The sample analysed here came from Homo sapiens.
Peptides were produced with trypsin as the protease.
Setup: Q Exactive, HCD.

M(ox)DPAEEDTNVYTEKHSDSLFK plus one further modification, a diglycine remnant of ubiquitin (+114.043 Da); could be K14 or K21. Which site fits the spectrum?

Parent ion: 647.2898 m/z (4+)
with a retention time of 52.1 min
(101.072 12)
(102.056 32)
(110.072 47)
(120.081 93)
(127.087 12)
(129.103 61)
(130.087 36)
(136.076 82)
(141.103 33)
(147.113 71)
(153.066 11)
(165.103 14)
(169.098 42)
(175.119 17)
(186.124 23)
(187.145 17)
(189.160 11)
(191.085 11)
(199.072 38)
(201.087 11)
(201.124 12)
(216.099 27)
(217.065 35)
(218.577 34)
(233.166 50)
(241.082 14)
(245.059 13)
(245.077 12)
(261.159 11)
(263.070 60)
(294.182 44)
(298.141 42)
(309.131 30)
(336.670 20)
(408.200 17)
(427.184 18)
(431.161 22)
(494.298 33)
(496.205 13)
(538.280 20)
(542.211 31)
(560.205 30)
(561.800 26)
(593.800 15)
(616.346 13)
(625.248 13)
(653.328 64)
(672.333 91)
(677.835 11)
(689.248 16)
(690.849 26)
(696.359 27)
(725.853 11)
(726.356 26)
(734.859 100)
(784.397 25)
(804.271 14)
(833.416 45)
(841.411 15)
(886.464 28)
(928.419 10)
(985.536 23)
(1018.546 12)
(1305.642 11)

Modification site K14, peptide M(ox)DPAEEDTNVYTEK(gg)HSDSLFK. y1 at 147.113, y2 at 294.182 and y7 at 833.416: consistent with K14, not with K21.

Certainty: 99%
Fragment ions:
y11^2	734.859
Imm-F	120.081
Imm-Y	136.076
y1	147.113
y10^2	653.328
y1-H2O	129.103
b2	263.070
internal LF-CO	233.166
Imm-H	110.072
y7	833.416
y2	294.182
internal PA	169.098
internal PAE	298.141
b2-CH4SO	199.072
y1-NH3	130.087
internal PA-CO	141.103
y4	494.298
Imm-E	102.056
internal PAEED	542.211
b5	560.205
y6	696.359
internal TN	216.099
y12^2	784.397
b4	431.161
y8^2	538.280
internal PAEE	427.184
b6	689.248
y9-H2O^2	593.800
y13^2	841.411
b7	804.271
b6-CH4SO	625.248
b5-CH4SO	496.205
b2-H2O	245.059
internal ED	245.077
internal SL	201.124
y10	1305.642
internal LF	261.159
internal AE	201.087
y11-H2O^2	725.853